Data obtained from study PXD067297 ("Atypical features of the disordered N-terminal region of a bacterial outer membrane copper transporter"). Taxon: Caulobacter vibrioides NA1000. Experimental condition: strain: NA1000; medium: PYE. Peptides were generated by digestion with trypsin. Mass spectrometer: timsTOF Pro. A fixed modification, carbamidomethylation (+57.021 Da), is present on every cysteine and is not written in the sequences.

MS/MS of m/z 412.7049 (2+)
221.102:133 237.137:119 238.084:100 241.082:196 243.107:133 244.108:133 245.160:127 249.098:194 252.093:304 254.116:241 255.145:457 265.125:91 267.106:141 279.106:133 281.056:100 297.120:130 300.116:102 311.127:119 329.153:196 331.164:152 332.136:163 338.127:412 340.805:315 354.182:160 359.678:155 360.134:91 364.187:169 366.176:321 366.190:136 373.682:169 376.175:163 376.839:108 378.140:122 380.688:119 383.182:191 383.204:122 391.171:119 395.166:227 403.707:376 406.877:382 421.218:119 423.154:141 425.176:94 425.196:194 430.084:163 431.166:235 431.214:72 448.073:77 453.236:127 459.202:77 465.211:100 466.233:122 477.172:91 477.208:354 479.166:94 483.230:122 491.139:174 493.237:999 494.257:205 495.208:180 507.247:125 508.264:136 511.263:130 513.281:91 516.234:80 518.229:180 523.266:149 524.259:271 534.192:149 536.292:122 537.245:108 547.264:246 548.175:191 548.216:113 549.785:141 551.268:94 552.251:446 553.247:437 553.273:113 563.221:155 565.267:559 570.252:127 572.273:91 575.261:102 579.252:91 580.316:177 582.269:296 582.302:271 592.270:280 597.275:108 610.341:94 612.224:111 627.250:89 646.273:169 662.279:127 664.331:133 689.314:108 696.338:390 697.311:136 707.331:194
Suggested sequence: QNAQQHV
Match confidence: 99%
Elemental formula: C33H53N13O12; Calculated mass: 823.3937 Da; Protein: Parvulin-like PPIase (CCNA_01971, A0A0H3C975); Organism: Caulobacter vibrioides; Specificity: one end was not made by the enzyme; Residues whose order the peaks leave open: none
Peak identities: 243.107 b2, 255.145 y2, 297.120 b3-NH3, 366.176 y3-NH3, 383.204 y3, 425.176 b4-NH3, 511.263 y4, 552.251 b5-H2O, 553.247 b5-NH3, 565.267 y5-NH3, 582.302 y5, 689.314 b6-H2O, 696.338 y6, 707.331 b6